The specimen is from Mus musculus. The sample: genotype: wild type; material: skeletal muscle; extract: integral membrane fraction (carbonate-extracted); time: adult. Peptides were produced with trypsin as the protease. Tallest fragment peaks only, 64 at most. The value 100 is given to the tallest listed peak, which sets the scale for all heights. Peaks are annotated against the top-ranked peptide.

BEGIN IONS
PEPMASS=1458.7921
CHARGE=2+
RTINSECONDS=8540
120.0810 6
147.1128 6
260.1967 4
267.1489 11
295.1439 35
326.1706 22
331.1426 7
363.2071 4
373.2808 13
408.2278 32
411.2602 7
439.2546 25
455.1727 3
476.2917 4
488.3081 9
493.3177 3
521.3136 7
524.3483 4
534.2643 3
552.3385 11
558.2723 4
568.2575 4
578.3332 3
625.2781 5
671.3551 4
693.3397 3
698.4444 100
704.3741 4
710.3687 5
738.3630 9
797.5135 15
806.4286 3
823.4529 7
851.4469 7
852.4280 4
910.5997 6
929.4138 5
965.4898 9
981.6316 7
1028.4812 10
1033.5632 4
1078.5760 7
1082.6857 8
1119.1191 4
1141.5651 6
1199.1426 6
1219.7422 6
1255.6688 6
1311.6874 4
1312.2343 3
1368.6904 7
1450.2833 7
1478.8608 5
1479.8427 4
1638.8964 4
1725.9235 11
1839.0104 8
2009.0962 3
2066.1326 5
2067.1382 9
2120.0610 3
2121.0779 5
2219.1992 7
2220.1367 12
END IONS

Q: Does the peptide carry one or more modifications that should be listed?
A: Affirmative: carbamidomethylation on C5 and carbamidomethylation on C13.

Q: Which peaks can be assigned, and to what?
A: {"y1": 147.11, "y2": 260.20, "y3": 373.28, "y4": 488.31, "y6": 698.44, "y7": 797.51, "y8": 910.60, "y9": 981.63, "y10": 1082.69, "y11": 1219.74, "y14": 1478.86, "y15": 1638.90, "y16": 1725.92, "y17": 1839.01, "y19": 2009.10, "y20": 2066.13, "y20++": 1033.56, "b2": 295.14, "b3": 408.23, "b4": 521.31, "b6": 738.36, "b7": 851.45, "b9": 965.49, "b10": 1078.58, "b20": 2120.06, "y22-NH3": 2219.20, "a2": 267.15, "a4": 493.32, "a6": 710.37, "a7": 823.45, "precursor-NH3++": 1450.28, "int(PLD)": 326.17, "int(LC[Carbamidomethyl]G)": 331.14, "int(PLDL)": 439.25, "int(PLDLI)": 552.34, "Imm-F": 120.08, "y20 isotope": 2067.14, "b20 isotope": 2121.08}

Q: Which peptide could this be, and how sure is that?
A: FFLLC[Carbamidomethyl]GLGGIISC[Carbamidomethyl]GTTHTALVPLDLIK [near certain, 99%]

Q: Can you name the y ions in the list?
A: y1, y2, y3, y4, y6, y7, y8, y9, y10, y11, y14, y15, y16, y17, y19 and y20.

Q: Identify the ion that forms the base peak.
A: m/z 698.4444: y6, the last 6 residues (PLDLIK), charge 1+.